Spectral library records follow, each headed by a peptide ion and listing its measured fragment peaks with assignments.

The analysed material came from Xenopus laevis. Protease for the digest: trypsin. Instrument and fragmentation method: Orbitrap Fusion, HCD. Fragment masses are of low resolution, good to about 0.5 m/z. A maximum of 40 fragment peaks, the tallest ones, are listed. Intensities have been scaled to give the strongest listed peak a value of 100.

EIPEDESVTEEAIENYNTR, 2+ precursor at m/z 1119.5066
129.18 14
175.15 13 y1
199.23 25
215.19 23 a2
227.19 30
342.12 64
390.30 18 y3
443.16 18
471.15 74
472.15 20
540.12 36
553.30 20 y4
558.17 23
599.37 15
639.20 29
667.30 30 y5
690.17 14
796.43 53 y6
797.34 29 y6 isotope
829.44 34
851.47 15
909.42 37 y7
980.46 61 y8
981.54 44 y8 isotope
989.99 35
998.71 92 y17++
999.45 33
1109.54 36 y9
1110.55 27
1174.58 40
1175.53 34
1238.61 41 y10
1239.55 29 y10 isotope
1333.74 18
1339.56 100 y11
1340.56 84 y11 isotope
1341.56 26
1439.60 28
1525.68 26 y13
1526.61 17 y13 isotope
Conf.: secure, 99%